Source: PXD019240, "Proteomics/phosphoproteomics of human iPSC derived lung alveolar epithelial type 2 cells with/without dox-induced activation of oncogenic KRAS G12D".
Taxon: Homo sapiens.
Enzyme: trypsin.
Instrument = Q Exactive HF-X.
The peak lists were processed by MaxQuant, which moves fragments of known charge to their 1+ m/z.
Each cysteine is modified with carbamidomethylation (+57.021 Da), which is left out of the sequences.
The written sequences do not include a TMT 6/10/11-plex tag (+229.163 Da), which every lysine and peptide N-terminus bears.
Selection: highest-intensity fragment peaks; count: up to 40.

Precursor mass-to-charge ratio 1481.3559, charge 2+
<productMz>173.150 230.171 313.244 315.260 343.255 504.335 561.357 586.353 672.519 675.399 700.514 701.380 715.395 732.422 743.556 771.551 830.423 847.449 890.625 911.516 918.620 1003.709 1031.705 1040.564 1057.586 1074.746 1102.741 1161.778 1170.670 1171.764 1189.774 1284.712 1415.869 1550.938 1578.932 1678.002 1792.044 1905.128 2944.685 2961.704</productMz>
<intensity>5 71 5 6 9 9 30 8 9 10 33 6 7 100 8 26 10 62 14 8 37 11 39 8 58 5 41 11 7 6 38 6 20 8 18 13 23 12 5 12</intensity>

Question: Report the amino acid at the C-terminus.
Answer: Residue: glutamine (Q).

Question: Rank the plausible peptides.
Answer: {"LKAFLASPEYVNLPIN(deam)GNGKQ": "high, 99%"}

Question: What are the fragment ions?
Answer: {"230.171": "intact tag", "315.260": "a(1)", "343.255": "b(1)", "504.335": "y(2)", "561.357": "y(3)", "586.353": "int. GNGK", "672.519": "a(2)", "675.399": "y(4)", "700.514": "b(2)", "715.395": "y(5)-NH3", "732.422": "y(5)", "743.556": "a(3)", "771.551": "b(3)", "830.423": "y(6)-NH3", "847.449": "y(6)", "890.625": "a(4)", "918.620": "b(4)", "1003.709": "a(5)", "1031.705": "b(5)", "1040.564": "y(8)-NH3", "1057.586": "y(8)", "1074.746": "a(6)", "1102.741": "b(6)", "1161.778": "a(7)", "1170.670": "y(9)", "1171.764": "b(7)-H2O", "1189.774": "b(7)", "1284.712": "y(10)", "1415.869": "b(9)", "1550.938": "a(10)", "1578.932": "b(10)", "1678.002": "b(11)", "1792.044": "b(12)", "1905.128": "b(13)", "2961.704": "p"}

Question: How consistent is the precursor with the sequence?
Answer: That is an error of +1.0 ppm, since the calculated m/z is 1481.3545.

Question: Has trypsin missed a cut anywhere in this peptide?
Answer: 2, C-terminal to K2 and K20.